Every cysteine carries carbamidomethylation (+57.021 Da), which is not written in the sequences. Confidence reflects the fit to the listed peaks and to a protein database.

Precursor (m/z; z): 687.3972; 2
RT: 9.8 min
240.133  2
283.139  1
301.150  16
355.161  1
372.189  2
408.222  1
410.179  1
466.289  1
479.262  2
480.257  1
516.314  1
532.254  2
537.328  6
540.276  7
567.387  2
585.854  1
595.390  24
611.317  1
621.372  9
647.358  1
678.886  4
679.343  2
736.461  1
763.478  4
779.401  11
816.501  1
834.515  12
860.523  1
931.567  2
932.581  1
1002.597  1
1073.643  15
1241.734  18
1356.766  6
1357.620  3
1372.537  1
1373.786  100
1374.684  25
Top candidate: KKAPAVPAAPAAPAN
Confidence in the match: 0.99
Mods: none
Chemical formula: C62H104N18O17
Theoretical neutral mass: 1372.7827 Da
Precursor error: -2.1 ppm
Explained intensity: 83%
Bonds covered: 8 of 14
Source protein: Outer membrane chaperone Skp (OmpH) (Amuc_0405, B2UND1)
Species: Akkermansia muciniphila
Order not fixed by the main ion series: K1-V6, P7-A8
Peak annotations: 1373.79 is precursor, 595.39 is b6, 1241.73 is b14, 301.15 is y3, 1073.64 is b12, 834.52 is b9, 779.40 is y9, 621.37 is b14^2+, 540.28 is y6, 537.33 is b12^2+, 763.48 is b8, 678.89 is precursor-NH3^2+, 479.26 is internal PAAPAA, 931.57 is b10, 372.19 is y4, 240.13 is internal APA, 1002.60 is b11, 611.32 is y7, 408.22 is internal PAAPA, 283.14 is y3-H2O, 466.29 is b10^2+, 585.85 is b13^2+, 816.50 is b9-H2O, 355.16 is y4-NH3

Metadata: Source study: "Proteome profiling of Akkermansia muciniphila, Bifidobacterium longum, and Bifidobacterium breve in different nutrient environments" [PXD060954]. In terms of species, the sample is from Akkermansia muciniphila ATCC BAA-835. The sample: strain: ATCC BAA-835; treatment: monoculture; medium: BHI base medium; material: cell pellet; time: 24 h. Digestion: trypsin. The spectra were recorded on timsTOF Pro.